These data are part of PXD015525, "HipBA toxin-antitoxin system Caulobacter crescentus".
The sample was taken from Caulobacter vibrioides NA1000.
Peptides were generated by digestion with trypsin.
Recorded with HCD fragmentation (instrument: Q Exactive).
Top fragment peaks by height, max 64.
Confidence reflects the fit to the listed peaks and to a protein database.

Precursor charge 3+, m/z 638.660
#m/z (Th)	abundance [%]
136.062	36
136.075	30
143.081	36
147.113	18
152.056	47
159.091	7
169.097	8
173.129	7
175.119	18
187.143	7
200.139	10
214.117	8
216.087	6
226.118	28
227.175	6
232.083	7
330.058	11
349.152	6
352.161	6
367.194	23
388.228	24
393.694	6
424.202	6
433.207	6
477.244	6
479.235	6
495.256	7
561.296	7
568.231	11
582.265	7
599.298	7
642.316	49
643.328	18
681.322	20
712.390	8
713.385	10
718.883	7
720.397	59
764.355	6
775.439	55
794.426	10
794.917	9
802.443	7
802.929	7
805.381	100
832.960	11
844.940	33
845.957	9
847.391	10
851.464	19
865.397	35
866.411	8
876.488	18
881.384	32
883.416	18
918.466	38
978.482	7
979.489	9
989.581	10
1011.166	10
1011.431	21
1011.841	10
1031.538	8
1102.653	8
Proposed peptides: {"VDHTDLTTLLYFQGYK": "high, 99%"}
Calculated monoisotopic mass: 1912.9571 Da
Source protein: Phosphoserine phosphatase (CCNA_02182, A0A0H3C974)
Observed mass: 1912.958 Da
Peak annotations: 147.113 is y(1); 367.194 is y(3); 495.256 is y(4); 642.316 is y(5); 805.381 is y(6); 918.466 is y(7); 1031.538 is y(8); 352.161 is b(3); 568.231 is b(5); 681.322 is b(6); 883.416 is b(8); 477.244 is y(4)-H2O; 764.355 is b(7)-H2O; 865.397 is b(8)-H2O; 433.207 is b(8)-H2O 2+; 978.482 is b(9)-H2O; 349.152 is int(QGY); 136.075 is Imm-Y
Apparently also in the isolation window: AAAPGTTIEILTPDFLRK, 3+, precursor 638.70. Ions: 143.081 is b(2); 214.117 is b(3); 775.439 is y(6); 876.488 is y(7); 1102.653 is y(9)